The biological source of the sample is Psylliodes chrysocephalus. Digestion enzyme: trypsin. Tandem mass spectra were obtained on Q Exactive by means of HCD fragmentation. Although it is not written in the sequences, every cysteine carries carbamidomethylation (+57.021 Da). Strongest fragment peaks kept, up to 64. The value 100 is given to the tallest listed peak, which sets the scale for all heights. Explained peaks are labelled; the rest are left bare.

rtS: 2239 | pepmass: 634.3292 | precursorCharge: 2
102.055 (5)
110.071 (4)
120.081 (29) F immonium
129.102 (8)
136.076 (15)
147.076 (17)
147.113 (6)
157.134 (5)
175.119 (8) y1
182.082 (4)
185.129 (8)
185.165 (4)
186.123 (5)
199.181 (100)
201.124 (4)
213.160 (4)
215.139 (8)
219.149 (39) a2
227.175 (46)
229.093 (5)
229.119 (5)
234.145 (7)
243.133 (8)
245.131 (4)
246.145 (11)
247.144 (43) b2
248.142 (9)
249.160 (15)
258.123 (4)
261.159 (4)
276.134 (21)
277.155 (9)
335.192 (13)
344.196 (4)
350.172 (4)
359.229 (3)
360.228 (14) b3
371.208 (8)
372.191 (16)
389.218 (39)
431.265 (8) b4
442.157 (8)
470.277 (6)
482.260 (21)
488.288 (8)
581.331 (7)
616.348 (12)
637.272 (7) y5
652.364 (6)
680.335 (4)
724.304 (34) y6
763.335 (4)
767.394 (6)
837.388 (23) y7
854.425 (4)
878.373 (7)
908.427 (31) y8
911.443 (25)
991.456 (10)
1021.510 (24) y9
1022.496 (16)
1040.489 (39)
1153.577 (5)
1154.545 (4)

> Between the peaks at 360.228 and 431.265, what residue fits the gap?
The match is alanine (A): gap 71.037, residue mass 71.037.

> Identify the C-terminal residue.
Arginine (R)

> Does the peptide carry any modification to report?
The answer is no.

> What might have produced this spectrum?
FVIAISNCSTR
How sure: strong
Other candidates: none
Another precursor seems to contribute: LLEGSDAVFTSK, charge 2, m/z 633.83; its peaks: 147.113 -> y1; 227.175 -> b2; 234.145 -> y2; 335.192 -> y3; 482.260 -> y4; 581.331 -> y5; 652.364 -> y6; 767.394 -> y7; 854.425 -> y8; 911.443 -> y9; 1040.489 -> y10; 1153.577 -> y11